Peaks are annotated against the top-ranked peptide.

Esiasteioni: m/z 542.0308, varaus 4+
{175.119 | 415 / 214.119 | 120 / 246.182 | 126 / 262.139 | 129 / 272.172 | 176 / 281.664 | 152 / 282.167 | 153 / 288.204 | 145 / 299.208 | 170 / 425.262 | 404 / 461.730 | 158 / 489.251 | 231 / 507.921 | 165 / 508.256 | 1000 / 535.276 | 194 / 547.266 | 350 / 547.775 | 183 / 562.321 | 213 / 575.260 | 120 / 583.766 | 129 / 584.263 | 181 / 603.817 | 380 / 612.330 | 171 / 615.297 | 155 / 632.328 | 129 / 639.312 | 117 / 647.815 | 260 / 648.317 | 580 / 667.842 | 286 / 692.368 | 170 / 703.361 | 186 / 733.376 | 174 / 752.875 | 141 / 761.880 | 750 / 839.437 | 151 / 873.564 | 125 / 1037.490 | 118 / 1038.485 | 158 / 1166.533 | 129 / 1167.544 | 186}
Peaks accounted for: 262.139 y2+ +DK, 632.328 y5+ +QEI, 703.361 y6+ +A, 547.266 b9++, 603.817 b10++ +L, 667.842 b11++ +Q, 615.297 y5-NH3+
Match: KDHENRLEALQQAQEIDK
Estimated probability: 90%
Modified residues: none | Formula: C90H149N29O33 | Calculated mass: 2164.0873 Da | Precursor error: +3.2 ppm | Backbone bonds with an ion: 6 of 17 | Source protein: Ribosome quality control complex subunit NEMF (NEMF, O60524) | Taxon: Homo sapiens | Stretches of unproven order: K1-A9, Q14-I16, D17-K18

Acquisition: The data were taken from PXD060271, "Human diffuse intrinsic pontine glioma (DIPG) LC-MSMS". Organism(s): Homo sapiens. Digest: trypsin. Instrument = Q Exactive HF; fragmentation = HCD.